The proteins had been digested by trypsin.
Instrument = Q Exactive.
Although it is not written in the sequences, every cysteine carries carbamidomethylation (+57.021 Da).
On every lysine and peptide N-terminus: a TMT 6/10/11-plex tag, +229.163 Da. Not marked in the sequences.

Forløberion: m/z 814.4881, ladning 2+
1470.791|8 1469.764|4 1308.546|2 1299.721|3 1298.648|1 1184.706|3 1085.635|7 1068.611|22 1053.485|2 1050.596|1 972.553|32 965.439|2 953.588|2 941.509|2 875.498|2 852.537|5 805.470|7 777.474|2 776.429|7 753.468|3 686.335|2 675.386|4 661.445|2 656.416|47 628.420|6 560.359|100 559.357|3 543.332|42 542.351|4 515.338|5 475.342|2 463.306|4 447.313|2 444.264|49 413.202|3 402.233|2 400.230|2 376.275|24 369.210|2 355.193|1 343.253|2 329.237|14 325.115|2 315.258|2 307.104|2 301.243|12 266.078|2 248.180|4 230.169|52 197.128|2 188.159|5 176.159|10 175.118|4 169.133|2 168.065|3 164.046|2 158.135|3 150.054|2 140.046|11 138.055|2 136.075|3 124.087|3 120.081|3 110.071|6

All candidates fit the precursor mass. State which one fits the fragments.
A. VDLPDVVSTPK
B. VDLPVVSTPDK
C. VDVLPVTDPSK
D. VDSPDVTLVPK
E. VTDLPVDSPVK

The peptide is VDVLPVTDPSK (C). Count of matched b and y ions: 5 for A, 9 for B, 18 for C, 5 for D and 4 for E.

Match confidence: 99%
Ions assigned: 169.133 = internal PV-CO; 197.128 = internal PV; 230.169 = whole tag; 301.243 = a1; 329.237 = b1; 376.275 = y1; 413.202 = internal PVTD; 444.264 = b2; 463.306 = y2; 515.338 = a3; 542.351 = y3-H2O; 543.332 = b3; 560.359 = y3; 628.420 = a4; 656.416 = b4; 675.386 = y4; 753.468 = b5; 776.429 = y5; 852.537 = b6; 875.498 = y6; 953.588 = b7; 972.553 = y7; 1050.596 = b8-H2O; 1068.611 = b8; 1085.635 = y8; 1184.706 = y9; 1299.721 = y10